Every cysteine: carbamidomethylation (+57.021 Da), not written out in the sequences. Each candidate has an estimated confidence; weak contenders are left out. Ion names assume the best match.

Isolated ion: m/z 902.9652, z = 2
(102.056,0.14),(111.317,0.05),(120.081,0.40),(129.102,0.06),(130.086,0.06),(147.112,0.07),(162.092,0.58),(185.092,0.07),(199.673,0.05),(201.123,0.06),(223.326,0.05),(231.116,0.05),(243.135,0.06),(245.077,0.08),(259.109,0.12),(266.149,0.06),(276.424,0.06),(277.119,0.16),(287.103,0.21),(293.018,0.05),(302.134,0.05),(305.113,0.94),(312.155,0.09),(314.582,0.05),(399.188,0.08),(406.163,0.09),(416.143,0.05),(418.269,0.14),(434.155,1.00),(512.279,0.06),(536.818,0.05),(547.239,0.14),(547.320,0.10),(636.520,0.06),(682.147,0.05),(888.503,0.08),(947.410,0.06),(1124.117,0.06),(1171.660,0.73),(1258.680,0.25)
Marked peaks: 147.112 is y1 +K, 418.269 is y4 +TGI, 888.503 is y8, 1171.660 is y11 +PSV, 1258.680 is y12 +S, 305.113 is b2 +(ac)-FD, 434.155 is b3 +E, 547.239 is b4 +L, 129.102 is y1-H2O, 130.086 is y1-NH3, 287.103 is b2-H2O, 416.143 is b3-H2O, 162.092 is a1, 277.119 is a2, 406.163 is a3, 185.092 is SP internal, 201.123 is LS internal, 243.135 is EL internal, 245.077 is DE internal, 302.134 is SVD internal, 399.188 is PSVD internal, 102.056 is imm. E, 120.081 is imm. F
Best hit: (ac)-FDELSPSVDLLETGIK
Estimated confidence: 0.35
Lower-ranked matches: another sequence or form (prob. 0.65)
Measured neutral mass: 1803.916 Da

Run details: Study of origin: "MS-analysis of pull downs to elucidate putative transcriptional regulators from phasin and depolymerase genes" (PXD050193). Taxon: Cupriavidus necator H16. Sample details: strain: Re2058/pCB113 (derived from H16); material: promoter pull-down eluate from crude protein extract; medium: mineral salts medium with canola oil and urea; treatment: promoter DNA pull-down. The protease used was trypsin. MS/MS acquired on Q Exactive HF. Fragments with a clear isotope pattern were recalculated as singly charged ions.